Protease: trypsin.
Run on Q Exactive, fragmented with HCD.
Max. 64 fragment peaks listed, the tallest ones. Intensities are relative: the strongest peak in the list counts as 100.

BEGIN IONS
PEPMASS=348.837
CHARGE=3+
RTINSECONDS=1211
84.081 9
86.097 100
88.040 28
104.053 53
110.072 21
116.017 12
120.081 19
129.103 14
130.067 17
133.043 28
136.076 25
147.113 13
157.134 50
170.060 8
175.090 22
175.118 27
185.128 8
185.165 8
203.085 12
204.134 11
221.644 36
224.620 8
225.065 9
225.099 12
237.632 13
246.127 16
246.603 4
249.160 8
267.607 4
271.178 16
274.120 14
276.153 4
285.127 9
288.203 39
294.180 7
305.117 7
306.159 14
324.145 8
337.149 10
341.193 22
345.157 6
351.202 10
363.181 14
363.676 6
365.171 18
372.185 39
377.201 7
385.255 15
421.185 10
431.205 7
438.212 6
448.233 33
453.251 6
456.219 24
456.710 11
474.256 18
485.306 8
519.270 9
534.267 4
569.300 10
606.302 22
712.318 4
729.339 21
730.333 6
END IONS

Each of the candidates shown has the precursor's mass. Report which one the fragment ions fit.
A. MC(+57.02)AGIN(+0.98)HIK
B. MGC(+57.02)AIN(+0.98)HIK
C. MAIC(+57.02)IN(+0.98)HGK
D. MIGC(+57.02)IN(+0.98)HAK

C

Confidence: 99%
Ion assignments:
m/z 147.11: y1
m/z 204.13: y2
m/z 341.19: y3
m/z 456.22: y4
m/z 569.30: y5
m/z 729.34: y6
m/z 365.17: y6^2
m/z 203.09: b2
m/z 421.19: b7^2
m/z 129.10: y1-18
m/z 438.21: y4-18
m/z 175.09: a2
m/z 345.16: int AIC(+57.02)
m/z 84.08: K-17 immonium
m/z 86.10: L/I immonium
m/z 104.05: M immonium
m/z 110.07: H immonium
m/z 133.04: C(cam) immonium